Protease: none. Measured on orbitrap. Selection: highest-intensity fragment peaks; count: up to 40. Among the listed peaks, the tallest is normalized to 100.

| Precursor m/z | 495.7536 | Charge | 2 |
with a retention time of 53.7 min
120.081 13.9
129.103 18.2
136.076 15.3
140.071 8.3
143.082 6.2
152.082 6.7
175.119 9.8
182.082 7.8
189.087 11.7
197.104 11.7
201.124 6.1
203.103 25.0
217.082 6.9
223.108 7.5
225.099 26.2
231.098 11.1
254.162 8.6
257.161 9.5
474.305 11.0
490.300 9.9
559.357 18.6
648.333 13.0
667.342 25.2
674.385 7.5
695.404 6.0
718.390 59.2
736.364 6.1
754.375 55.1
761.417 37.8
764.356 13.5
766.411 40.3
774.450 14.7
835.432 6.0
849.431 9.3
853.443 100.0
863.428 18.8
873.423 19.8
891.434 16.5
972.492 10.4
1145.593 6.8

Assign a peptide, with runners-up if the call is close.
HSYESLRV
Match probability: 0.99

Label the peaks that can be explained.
* 136.076 = imm Y
* 197.104 = a2
* 225.099 = b2
* 257.161 = y2-NH3
* 474.305 = y4
* 766.411 = y6
* 835.432 = y7-H2O
* 853.443 = y7
* 873.423 = b7

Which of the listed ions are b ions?
b2 and b7.

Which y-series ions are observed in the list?
y4, y6 and y7.

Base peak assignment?
The annotation at m/z 853.443 is y7, which stands for the last 7 residues (SYESLRV), charge 1+.

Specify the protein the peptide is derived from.
Delta(3,5)-Delta(2,4)-dienoyl-CoA isomerase, mitochondrial (ECH1, Q13011), residues 53 to 60.